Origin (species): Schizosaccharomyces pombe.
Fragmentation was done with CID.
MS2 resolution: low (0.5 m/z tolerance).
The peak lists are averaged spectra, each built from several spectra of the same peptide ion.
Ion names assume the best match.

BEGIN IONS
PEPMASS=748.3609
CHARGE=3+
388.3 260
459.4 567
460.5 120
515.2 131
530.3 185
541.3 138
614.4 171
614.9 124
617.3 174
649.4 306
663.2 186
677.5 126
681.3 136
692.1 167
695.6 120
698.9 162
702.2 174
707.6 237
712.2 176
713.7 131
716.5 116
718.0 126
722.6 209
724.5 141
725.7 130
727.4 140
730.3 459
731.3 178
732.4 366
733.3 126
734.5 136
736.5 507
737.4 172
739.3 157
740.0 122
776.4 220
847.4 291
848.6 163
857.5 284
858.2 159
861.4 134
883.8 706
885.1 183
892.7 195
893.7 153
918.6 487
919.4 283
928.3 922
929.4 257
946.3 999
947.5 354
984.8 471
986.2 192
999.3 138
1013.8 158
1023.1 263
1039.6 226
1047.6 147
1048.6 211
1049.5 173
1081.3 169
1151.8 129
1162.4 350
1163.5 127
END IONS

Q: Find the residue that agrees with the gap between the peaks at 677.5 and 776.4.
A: The observed gap, 98.9, agrees with the residue mass of valine (V), 99.1.

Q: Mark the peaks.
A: 388.3 y3, 459.4 y4, 460.5 y4 M+1, 530.3 y5, 617.3 y6, 649.4 y12(2+), 677.5 b7, 692.1 b14(2+), 698.9 y13(2+), 732.4 y7, 733.3 y7 M+1, 734.5 y14(2+), 776.4 b8, 847.4 b9, 848.6 b9 M+1, 857.5 b17(2+), 861.4 y8, 918.6 y9, 919.4 y9 M+1, 928.3 b19(2+), 946.3 b10, 984.8 b20(2+), 1047.6 b11, 1162.4 b12, 1163.5 b12 M+1

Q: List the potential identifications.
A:
* KVVGCSCVAVTDYGEDSAALQK (99%)

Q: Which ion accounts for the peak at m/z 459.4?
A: The signal at m/z 459.4 is annotated y4: the last 4 residues (ALQK), charge 1+.

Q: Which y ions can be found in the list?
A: y3, y4, y5, y6, y7, y8, y9, y12, y13 and y14.

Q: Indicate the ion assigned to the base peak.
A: That peak, m/z 946.3, is b10: the first 10 residues (KVVGCSCVAV), charge 1+.

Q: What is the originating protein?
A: Small ribosomal subunit protein eS12A (rps1201, O14062), residues 117 to 138.